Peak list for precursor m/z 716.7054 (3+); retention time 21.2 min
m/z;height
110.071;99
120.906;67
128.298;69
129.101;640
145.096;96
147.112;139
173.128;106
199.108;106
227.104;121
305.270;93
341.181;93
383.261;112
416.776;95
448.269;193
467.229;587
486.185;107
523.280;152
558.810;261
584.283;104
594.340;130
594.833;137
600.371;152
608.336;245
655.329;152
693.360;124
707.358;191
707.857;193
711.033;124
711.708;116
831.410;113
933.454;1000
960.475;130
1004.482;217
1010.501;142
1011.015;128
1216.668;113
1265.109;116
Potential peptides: {"KTASVLSKDDVAPESGDTTVK": "good, 90%"}
Mods: none; Monoisotopic mass: 2147.0958 Da; Mass error: -0.6 ppm; Matched intensity: 63%; Organism: Homo sapiens; Stretches of unproven order: T2-V5, S7-D10, P13-E14, S15-D17, T18-V20
Marked peaks: 129.101 (y1-H2O) | 147.112 (y1) | 199.108 (int. PE-CO) | 227.104 (int. PE) | 448.269 (y4) | 467.229 (y9++) | 486.185 (int. PESGD) | 523.280 (b10++) | 600.371 (b6) | 608.336 (b12++) | 707.358 (y7) | 711.033 (parent-NH3+++) | 831.410 (y16++) | 933.454 (y9) | 1004.482 (y10) | 1010.501 (y20++)

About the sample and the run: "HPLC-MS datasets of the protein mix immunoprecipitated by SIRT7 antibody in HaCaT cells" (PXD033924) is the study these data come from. The biological material was derived from Homo sapiens. The study asks which proteins interact with the deacetylase SIRT7 in human keratinocytes, as part of work on how resveratrol protects skin from radiation injury. SIRT7 was immunoprecipitated from HaCaT cells without irradiation or after 8 Gy X-ray irradiation, and the co-precipitated proteins were identified by LC-MS/MS. Peptides were generated by digestion with trypsin. Which instrument and fragmentation? Orbitrap Fusion and HCD.